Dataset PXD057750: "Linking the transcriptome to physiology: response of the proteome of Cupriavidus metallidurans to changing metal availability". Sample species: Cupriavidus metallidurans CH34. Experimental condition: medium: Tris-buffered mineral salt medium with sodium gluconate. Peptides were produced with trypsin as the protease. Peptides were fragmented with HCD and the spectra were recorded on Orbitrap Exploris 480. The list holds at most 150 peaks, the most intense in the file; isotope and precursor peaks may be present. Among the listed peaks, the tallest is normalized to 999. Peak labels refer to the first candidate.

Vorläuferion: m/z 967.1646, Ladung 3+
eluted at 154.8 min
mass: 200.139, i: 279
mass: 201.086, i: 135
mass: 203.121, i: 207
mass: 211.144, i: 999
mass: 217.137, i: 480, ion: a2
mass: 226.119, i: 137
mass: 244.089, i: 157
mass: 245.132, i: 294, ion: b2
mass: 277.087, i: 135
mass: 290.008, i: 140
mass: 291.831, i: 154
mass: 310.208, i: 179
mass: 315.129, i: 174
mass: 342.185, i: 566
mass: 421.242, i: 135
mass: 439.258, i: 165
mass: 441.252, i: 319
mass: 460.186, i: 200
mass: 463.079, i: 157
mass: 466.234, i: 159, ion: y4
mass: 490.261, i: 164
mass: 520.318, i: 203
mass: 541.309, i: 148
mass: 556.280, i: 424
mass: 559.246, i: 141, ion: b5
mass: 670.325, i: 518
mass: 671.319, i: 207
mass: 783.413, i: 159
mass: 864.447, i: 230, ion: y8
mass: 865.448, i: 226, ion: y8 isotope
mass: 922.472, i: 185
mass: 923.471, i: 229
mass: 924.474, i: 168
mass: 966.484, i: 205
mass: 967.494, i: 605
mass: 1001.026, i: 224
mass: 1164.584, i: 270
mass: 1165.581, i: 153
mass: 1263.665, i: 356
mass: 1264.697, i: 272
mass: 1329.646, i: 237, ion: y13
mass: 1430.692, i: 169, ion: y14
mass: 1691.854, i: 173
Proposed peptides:
#1 MIAENIDIPIVFITGHGDVPMAVSTMK, 60%
#2 something else, 40%